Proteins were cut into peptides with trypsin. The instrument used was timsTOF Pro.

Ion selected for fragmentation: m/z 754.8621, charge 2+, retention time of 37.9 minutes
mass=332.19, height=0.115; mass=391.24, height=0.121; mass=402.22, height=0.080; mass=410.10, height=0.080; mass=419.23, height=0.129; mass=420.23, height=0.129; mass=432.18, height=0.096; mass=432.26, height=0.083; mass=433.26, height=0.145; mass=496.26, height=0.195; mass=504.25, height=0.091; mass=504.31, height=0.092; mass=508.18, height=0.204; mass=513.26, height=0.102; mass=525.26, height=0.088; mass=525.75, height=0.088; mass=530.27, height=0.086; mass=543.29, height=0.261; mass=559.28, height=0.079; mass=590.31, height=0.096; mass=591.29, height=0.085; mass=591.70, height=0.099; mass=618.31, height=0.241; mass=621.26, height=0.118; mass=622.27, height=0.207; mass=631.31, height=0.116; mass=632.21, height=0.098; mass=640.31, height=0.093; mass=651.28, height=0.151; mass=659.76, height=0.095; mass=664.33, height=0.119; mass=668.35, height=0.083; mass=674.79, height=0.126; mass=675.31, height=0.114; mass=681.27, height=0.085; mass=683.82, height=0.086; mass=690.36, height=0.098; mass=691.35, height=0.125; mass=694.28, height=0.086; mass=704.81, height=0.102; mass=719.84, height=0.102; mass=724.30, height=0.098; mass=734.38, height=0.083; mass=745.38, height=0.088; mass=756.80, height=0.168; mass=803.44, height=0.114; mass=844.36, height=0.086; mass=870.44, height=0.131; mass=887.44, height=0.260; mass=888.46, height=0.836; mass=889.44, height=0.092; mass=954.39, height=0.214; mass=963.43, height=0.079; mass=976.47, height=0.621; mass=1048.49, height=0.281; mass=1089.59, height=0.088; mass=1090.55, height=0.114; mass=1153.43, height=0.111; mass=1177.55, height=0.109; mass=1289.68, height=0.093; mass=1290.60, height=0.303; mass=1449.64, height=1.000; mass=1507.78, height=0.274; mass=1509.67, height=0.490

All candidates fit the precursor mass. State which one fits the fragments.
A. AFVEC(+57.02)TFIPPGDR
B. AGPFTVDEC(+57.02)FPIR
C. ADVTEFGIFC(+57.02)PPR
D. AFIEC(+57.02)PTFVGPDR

Option: D; peptide: AFIEC(+57.02)PTFVGPDR. b and y ions matched: 1 for A, 0 for B, 0 for C and 7 for D.

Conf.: confident
Fragment annotation:
y5 543.29
y6 +F 690.36
y8 +PT 888.46
y9 +C(+57.02) 1048.49
y10 +E 1177.55
y11 +I 1290.60
b3 +AFI 332.19
y8-18 870.44